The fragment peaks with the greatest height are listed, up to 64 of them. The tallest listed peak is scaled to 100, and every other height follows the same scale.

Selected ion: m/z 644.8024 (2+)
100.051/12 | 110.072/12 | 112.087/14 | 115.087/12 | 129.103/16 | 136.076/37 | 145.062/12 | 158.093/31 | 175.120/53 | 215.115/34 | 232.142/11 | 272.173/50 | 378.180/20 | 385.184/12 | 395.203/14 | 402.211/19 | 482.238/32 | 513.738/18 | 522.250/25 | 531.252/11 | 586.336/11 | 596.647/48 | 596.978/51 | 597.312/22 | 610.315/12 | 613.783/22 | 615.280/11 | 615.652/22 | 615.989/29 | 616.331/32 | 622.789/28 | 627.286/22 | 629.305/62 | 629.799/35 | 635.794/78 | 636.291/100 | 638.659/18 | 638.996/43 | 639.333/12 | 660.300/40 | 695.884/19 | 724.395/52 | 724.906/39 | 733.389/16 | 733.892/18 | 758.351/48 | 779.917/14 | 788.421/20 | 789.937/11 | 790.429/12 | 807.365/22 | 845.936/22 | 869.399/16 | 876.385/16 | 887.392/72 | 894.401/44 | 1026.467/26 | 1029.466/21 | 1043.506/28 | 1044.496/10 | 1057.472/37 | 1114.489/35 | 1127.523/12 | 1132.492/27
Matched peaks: 112.087 = immonium R-NH3, 136.076 = immonium Y, 145.062 = b2, 158.093 = y1-NH3, 175.120 = y1, 215.115 = y2-NH3, 232.142 = y2, 378.180 = y3-NH3, 385.184 = b4-NH3, 395.203 = y3, 402.211 = b4, 482.238 = y4, 513.738 = y8-NH3++, 522.250 = y8++, 531.252 = b5, 629.305 = y5, 635.794 = prec-H2O++, 636.291 = prec-NH3++, 660.300 = b6, 758.351 = y6, 807.365 = b7, 876.385 = b8-H2O, 887.392 = y7, 894.401 = b8, 1026.467 = y8-NH3, 1029.466 = a9, 1043.506 = y8, 1057.472 = b9, 1114.489 = b10, 1127.523 = y9-NH3
What it could be:
1. SGTREEFSYGR (confidence 0.99)
PTMs: none
Monoisotopic mass: 1287.5844 Da
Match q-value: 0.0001
Observed mass: 1287.590 Da

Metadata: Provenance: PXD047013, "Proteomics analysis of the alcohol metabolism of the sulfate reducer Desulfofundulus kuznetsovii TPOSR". The sample under study is from Desulfofundulus sp. TPOSR. Experimental condition: strain: TPOSR (DSM 110707); genome: GCF_011393055.1; material: cells; treatment: lactate (20 mM) as electron donor; time: mid-exponential phase. Digestion: trypsin. The fragmentation method was HCD, and the measurements were made on Orbitrap Exploris 480.